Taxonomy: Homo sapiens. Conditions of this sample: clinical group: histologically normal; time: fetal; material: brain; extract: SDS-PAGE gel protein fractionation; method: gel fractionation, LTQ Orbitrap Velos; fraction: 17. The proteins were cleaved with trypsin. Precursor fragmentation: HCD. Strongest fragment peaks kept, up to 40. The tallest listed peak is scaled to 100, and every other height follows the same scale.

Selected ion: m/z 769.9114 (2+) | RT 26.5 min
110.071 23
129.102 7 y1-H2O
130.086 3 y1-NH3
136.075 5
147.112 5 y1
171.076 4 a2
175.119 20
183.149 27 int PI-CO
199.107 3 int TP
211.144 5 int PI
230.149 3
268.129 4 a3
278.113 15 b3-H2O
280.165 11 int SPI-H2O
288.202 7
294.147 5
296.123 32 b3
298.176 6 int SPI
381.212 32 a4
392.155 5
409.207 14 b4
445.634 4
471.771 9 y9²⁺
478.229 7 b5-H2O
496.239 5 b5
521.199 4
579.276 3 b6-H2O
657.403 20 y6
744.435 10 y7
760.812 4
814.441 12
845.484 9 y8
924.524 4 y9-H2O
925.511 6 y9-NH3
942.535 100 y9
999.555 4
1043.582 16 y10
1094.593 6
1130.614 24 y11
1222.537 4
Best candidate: [Gln->pyro-Glu]-QSPISTPTSPGSLRK (almost certain)
Modified residues: cyclisation to pyroglutamate on the N-terminus | Formula: C66H111N19O23 | Calculated mass: 1537.8100 Da | Cleavages seen: 8 of 14 | Protein's organism: Homo sapiens | Observed mass: 1537.808 Da